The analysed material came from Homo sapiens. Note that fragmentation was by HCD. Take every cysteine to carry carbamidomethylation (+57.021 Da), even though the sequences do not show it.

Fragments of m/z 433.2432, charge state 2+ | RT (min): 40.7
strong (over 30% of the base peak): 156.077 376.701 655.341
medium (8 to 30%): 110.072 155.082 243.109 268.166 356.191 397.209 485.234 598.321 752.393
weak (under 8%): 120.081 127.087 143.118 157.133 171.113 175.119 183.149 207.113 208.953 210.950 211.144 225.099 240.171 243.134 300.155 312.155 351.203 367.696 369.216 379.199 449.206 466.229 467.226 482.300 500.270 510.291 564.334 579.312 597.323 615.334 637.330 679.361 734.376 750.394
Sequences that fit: {"LPGLELSH": 0.99}
Mods: none
Molecular formula: C39H64N10O12
Calculated monoisotopic mass: 864.4705 Da
Precursor error: +1.5 ppm
Cleavages seen: 7 of 7
From protein: Mucosal addressin cell adhesion molecule 1 (MADCAM1, Q13477)
Location: 210-217
Taxon: Homo sapiens
Measured neutral mass: 864.472 Da
Order not fixed by the main ion series: none
Assignments:
Imm-H 110.072
int PG-CO 127.087
int GL-CO 143.118
int PG 155.082
y1+ 156.077
int GL 171.113
a2+ 183.149
b2+ 211.144
y2-H2O+ 225.099
a3+ 240.171
y2+ 243.109
int LE 243.134
b3+ 268.166
int GLE 300.155
y3+ 356.191
y7-H2O++ 367.696
y7++ 376.701
int PGLE 397.209
y4-H2O+ 467.226
a5+ 482.300
y4+ 485.234
b5+ 510.291
int PGLELS 597.323
y5+ 598.321
y6-H2O+ 637.330
y6+ 655.341
y7-H2O+ 734.376
y7+ 752.393